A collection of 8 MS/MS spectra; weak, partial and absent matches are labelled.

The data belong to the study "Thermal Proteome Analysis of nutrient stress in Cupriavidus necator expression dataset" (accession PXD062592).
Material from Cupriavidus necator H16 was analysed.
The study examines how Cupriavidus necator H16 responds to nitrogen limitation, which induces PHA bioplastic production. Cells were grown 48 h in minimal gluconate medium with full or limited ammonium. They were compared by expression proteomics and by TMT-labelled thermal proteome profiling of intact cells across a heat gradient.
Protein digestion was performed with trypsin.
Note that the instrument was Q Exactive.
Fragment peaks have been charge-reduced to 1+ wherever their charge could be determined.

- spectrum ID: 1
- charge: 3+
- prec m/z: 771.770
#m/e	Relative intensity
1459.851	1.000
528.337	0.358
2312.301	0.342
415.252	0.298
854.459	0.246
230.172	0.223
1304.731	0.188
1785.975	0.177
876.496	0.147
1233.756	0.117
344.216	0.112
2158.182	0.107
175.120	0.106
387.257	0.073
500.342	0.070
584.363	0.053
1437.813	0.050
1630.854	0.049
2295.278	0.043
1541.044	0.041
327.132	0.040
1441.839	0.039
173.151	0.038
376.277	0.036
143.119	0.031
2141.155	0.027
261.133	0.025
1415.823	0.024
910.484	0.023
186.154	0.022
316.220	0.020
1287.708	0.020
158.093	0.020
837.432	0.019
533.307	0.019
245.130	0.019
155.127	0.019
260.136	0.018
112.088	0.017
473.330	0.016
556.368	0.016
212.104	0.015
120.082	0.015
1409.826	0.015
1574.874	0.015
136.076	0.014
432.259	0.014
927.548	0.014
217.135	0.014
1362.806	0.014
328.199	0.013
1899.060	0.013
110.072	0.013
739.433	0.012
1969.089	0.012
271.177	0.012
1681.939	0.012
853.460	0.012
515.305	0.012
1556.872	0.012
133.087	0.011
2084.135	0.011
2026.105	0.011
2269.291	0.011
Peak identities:
* 175.120 = y1
* 432.259 = y4
* 533.307 = y5
* 876.496 = y8
* 1233.756 = y9
* 1362.806 = y10
* 1459.851 = y11
* 1574.874 = y12
* 1785.975 = y14
* 1899.060 = y15
* 344.216 = b1
* 415.252 = b2
* 528.337 = b3
* 739.433 = b5
* 854.459 = b6
* 1437.813 = b9
* 1681.939 = b11
* 1969.089 = b14
* 2026.105 = b15
* 158.093 = y1-NH3
* 271.177 = y2-NH3
* 328.199 = y3-NH3
* 1441.839 = y11-H2O
* 1556.872 = y12-H2O
* 837.432 = b6-NH3
* 316.220 = a1
* 387.257 = a2
* 500.342 = a3
* 1409.826 = a9
* 212.104 = int. PN
* 217.135 = int. PF-CO
* 245.130 = int. PF
* 327.132 = int. PND
* 584.363 = int. PEK[+229.1629]
* 910.484 = int. PNDPEK[+229.1629]
* 927.548 = int. PEK[+229.1629]PFV
* 112.088 = Imm-R-NH3
* 120.082 = Imm-F
* 230.172 = tag ion
Ranking:
#1 [+229.1629]-NAIPNDPEK[+229.1629]PFVTSGIR	99%

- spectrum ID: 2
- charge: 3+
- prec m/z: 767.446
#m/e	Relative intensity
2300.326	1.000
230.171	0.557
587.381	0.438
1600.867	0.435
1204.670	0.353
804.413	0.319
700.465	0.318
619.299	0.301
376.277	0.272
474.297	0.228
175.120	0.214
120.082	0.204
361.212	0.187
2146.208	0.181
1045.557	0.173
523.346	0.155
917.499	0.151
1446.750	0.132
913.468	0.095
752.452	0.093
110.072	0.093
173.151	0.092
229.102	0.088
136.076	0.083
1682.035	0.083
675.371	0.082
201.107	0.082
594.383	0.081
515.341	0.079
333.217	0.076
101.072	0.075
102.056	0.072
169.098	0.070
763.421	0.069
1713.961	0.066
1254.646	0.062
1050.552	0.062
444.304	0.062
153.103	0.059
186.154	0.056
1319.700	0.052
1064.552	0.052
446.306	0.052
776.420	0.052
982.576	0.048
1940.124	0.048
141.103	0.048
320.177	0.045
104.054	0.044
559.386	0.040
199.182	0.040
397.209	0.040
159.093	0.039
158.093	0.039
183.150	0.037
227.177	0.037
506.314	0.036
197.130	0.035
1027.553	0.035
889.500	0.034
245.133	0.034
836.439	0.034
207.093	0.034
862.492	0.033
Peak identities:
* 175.120 = y1
* 619.299 = y5
* 1204.670 = y8
* 1319.700 = y9
* 1600.867 = y12
* 1713.961 = y13
* 1940.124 = y15
* 361.212 = b1
* 474.297 = b2
* 587.381 = b3
* 700.465 = b4
* 1682.035 = b11
* 158.093 = y1-NH3
* 333.217 = a1
* 446.306 = a2
* 559.386 = a3
* 2300.326 = precursor
* 397.209 = int. PAID
* 101.072 = Imm-Q
* 104.054 = Imm-M
* 230.171 = tag ion
Ranking:
#1 [+229.1629]-MLLIPAIDLK[+229.1629]DGQC[+57.0215]VR	99%

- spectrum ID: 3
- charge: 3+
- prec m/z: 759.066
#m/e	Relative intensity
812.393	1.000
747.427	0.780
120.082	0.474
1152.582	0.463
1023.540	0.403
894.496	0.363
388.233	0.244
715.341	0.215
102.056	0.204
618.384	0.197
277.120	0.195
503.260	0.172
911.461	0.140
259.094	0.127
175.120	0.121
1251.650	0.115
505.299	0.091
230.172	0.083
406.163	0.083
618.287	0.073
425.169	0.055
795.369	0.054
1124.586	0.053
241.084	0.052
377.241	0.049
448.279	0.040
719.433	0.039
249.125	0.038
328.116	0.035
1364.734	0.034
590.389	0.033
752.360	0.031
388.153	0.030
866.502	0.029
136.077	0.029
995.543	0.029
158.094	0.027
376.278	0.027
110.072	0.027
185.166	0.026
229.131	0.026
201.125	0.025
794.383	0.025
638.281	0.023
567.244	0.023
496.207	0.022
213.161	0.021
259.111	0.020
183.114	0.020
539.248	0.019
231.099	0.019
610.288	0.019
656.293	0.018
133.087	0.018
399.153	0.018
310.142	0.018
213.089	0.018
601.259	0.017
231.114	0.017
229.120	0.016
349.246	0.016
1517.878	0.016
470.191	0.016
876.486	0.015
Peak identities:
* 175.120 = y1
* 388.233 = y4
* 503.260 = y5
* 618.287 = y6
* 715.341 = y7
* 812.393 = y8
* 911.461 = y9
* 377.241 = b1
* 448.279 = b2
* 505.299 = b3
* 618.384 = b4
* 747.427 = b5
* 894.496 = b6
* 1023.540 = b7
* 1152.582 = b8
* 1251.650 = b9
* 1364.734 = b10
* 158.094 = y1-NH3
* 229.131 = y2-NH3
* 601.259 = y6-NH3
* 794.383 = y8-H2O
* 795.369 = y8-NH3
* 876.486 = b6-H2O
* 349.246 = a1
* 590.389 = a4
* 719.433 = a5
* 866.502 = a6
* 995.543 = a7
* 1124.586 = a8
* 185.166 = int. VL-CO
* 201.125 = int. EV-CO
* 213.089 = int. PD
* 213.161 = int. VL
* 229.120 = int. EV
* 231.099 = int. EE-CO
* 241.084 = int. EE-H2O
* 249.125 = int. EF-CO
* 259.094 = int. EE
* 259.111 = int. EF-H2O
* 277.120 = int. EF
* 310.142 = int. PPD
* 328.116 = int. PDD
* 388.153 = int. EFE-H2O
* 399.153 = int. PDDA
* 406.163 = int. EFE
* 425.169 = int. PPDD
* 470.191 = int. PDDAA
* 496.207 = int. PPDDA
* 567.244 = int. PPDDAA
* 102.056 = Imm-E
* 120.082 = Imm-F
* 230.172 = tag ion
Ranking:
#1 [+229.1629]-FAGLEFEEVLVPPDDAAAR	99%

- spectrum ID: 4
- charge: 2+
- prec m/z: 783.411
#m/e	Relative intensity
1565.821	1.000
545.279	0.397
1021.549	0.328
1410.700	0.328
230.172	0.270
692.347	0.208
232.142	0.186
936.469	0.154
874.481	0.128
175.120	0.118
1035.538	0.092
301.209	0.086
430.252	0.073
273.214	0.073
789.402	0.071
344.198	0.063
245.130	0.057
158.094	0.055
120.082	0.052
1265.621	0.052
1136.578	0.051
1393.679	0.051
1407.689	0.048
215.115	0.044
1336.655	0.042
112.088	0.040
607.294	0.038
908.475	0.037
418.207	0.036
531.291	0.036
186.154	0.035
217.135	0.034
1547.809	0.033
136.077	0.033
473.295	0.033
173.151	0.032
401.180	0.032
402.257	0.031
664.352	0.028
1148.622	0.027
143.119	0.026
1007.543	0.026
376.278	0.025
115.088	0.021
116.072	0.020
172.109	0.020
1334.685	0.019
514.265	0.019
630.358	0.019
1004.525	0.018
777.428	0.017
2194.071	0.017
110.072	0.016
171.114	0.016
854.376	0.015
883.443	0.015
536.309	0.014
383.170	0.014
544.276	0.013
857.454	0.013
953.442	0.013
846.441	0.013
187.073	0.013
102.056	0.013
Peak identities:
* 175.120 = y1
* 232.142 = y2
* 418.207 = y4
* 531.291 = y5
* 630.358 = y6
* 777.428 = y7
* 874.481 = y8
* 1021.549 = y9
* 1136.578 = y10
* 1265.621 = y11
* 301.209 = b1
* 430.252 = b2
* 545.279 = b3
* 692.347 = b4
* 789.402 = b5
* 936.469 = b6
* 1035.538 = b7
* 1148.622 = b8
* 1334.685 = b10
* 158.094 = y1-NH3
* 215.115 = y2-NH3
* 401.180 = y4-NH3
* 514.265 = y5-NH3
* 857.454 = y8-NH3
* 1004.525 = y9-NH3
* 273.214 = a1
* 402.257 = a2
* 664.352 = a4
* 908.475 = a6
* 1007.543 = a7
* 1565.821 = precursor
* 143.119 = int. LG-CO
* 171.114 = int. LG
* 187.073 = int. GE
* 217.135 = int. FP-CO
* 245.130 = int. FP
* 344.198 = int. PFV
* 102.056 = Imm-E
* 112.088 = Imm-R-NH3
* 120.082 = Imm-F
* 230.172 = tag ion
Ranking:
#1 [+229.1629]-AEDFPFVLGEGR	99%

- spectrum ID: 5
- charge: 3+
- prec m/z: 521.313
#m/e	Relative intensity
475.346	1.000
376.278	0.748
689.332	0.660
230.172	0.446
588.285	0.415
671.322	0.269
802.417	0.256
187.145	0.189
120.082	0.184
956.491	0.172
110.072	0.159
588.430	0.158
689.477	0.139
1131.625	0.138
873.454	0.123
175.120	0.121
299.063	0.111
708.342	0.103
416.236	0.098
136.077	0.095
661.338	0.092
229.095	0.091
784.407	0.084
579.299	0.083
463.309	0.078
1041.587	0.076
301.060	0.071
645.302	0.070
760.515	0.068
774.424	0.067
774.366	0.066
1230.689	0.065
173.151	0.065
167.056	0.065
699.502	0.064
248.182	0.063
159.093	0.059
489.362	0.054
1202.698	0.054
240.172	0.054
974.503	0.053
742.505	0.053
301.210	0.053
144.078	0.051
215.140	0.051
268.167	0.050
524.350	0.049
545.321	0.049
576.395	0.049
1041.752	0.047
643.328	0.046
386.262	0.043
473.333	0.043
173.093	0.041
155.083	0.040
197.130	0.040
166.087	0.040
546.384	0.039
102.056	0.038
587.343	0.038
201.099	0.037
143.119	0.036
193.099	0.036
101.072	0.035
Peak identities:
* 376.278 = y1
* 475.346 = y2
* 588.430 = y3
* 689.477 = y4
* 760.515 = y5
* 301.210 = b1
* 416.236 = b2
* 588.285 = b4
* 689.332 = b5
* 802.417 = b6
* 873.454 = b7
* 974.503 = b8
* 742.505 = y5-H2O
* 671.322 = b5-H2O
* 784.407 = b6-H2O
* 956.491 = b8-H2O
* 661.338 = a5
* 774.424 = a6
* 155.083 = int. AT-H2O
* 173.093 = int. AT
* 187.145 = int. TL-CO
* 197.130 = int. TL-H2O
* 215.140 = int. TL
* 230.172 = tag ion
Ranking:
#1 [+229.1629]-ADGDTLATIVK[+229.1629]	99%

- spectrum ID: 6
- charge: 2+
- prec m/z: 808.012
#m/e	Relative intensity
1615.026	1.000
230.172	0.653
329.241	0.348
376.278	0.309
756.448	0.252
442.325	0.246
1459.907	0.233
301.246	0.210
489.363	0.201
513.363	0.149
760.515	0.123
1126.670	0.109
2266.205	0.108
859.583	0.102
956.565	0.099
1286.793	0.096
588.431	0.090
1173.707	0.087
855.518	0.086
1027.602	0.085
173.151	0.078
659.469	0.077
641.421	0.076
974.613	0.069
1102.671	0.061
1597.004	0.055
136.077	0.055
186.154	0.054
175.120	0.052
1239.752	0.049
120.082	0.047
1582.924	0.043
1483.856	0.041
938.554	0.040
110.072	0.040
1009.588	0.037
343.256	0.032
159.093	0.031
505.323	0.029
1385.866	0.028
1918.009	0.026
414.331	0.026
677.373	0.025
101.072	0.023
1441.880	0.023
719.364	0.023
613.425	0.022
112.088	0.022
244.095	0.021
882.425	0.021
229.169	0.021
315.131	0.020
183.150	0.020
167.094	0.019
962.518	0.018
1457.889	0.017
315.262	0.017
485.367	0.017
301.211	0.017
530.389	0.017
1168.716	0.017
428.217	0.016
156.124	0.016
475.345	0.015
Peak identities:
* 376.278 = y1
* 489.363 = y2
* 588.431 = y3
* 659.469 = y4
* 760.515 = y5
* 859.583 = y6
* 974.613 = y7
* 1102.671 = y8
* 1173.707 = y9
* 1286.793 = y10
* 329.241 = b1
* 442.325 = b2
* 513.363 = b3
* 641.421 = b4
* 756.448 = b5
* 855.518 = b6
* 956.565 = b7
* 1027.602 = b8
* 1126.670 = b9
* 1239.752 = b10
* 938.554 = b7-H2O
* 1009.588 = b8-H2O
* 301.246 = a1
* 414.331 = a2
* 485.367 = a3
* 613.425 = a4
* 1615.026 = precursor
* 244.095 = int. QD
* 315.131 = int. AQD
* 428.217 = int. LAQD
* 101.072 = Imm-Q
* 230.172 = tag ion
Ranking:
#1 [+229.1629]-VLAQDVTAVLK[+229.1629]	99%

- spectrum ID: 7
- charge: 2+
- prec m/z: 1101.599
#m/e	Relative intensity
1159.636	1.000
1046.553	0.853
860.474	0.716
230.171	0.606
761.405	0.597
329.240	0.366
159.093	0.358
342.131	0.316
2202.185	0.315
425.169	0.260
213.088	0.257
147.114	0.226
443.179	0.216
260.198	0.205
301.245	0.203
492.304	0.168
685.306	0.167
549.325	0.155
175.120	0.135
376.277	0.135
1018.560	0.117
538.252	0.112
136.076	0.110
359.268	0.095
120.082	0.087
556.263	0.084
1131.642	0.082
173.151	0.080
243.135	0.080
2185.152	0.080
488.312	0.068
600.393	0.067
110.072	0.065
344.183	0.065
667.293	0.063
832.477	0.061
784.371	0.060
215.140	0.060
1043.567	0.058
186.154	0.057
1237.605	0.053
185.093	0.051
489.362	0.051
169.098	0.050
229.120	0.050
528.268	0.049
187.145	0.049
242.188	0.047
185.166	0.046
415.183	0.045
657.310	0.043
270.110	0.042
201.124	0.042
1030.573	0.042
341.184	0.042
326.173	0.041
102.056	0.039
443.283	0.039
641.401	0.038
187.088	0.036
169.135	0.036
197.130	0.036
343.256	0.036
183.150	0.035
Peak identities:
* 376.277 = y1
* 489.362 = y2
* 443.283 = b3
* 1237.605 = b10
* 600.393 = y3-H2O
* 2202.185 = precursor
* 102.056 = Imm-E
* 120.082 = Imm-F
* 136.076 = Imm-Y
* 230.171 = tag ion
Ranking:
#1 [+229.1629]-GGVFSNSMIDAYIELK[+229.1629]	65%
#2 [+229.1629]-TYRIHRNIDQATLSER	10%
Different peptides fit this precursor.

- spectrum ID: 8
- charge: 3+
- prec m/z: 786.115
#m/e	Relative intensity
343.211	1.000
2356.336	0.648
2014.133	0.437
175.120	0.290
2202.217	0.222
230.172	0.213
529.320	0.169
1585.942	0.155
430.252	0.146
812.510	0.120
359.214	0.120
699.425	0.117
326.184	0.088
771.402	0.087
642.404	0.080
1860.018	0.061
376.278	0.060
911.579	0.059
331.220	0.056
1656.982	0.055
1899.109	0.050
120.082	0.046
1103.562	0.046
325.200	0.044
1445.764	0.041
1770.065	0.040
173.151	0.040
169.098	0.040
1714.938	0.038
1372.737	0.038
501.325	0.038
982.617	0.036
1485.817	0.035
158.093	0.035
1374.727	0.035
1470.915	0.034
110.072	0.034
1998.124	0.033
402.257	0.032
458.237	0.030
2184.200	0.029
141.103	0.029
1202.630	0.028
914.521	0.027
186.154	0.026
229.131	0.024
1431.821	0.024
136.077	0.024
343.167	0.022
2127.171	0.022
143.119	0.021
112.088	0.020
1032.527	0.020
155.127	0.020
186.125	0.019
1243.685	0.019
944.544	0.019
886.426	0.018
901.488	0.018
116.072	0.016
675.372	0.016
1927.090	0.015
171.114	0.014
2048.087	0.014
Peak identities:
* 175.120 = y1
* 343.211 = y3
* 458.237 = y4
* 771.402 = y7
* 886.426 = y8
* 1243.685 = y9
* 1374.727 = y10
* 1445.764 = y11
* 1714.938 = y14
* 914.521 = y15^2
* 1927.090 = y16
* 1998.124 = y17
* 359.214 = b1
* 430.252 = b2
* 529.320 = b3
* 642.404 = b4
* 699.425 = b5
* 812.510 = b6
* 911.579 = b7
* 982.617 = b8
* 1470.915 = b10
* 1585.942 = b11
* 1656.982 = b12
* 1770.065 = b13
* 1899.109 = b14
* 2014.133 = b15
* 158.093 = y1-NH3
* 229.131 = y2-NH3
* 325.200 = y3-H2O
* 326.184 = y3-NH3
* 331.220 = a1
* 402.257 = a2
* 501.325 = a3
* 2356.336 = precursor
* 141.103 = int. PA-CO
* 143.119 = int. AV-CO
* 169.098 = int. PA
* 171.114 = int. AV
* 675.372 = int. AMK[+229.1629]D
* 112.088 = Imm-R-NH3
* 230.172 = tag ion
Ranking:
#1 [+229.1629]-EAVLGLVAMK[+229.1629]DALEDPAR	99%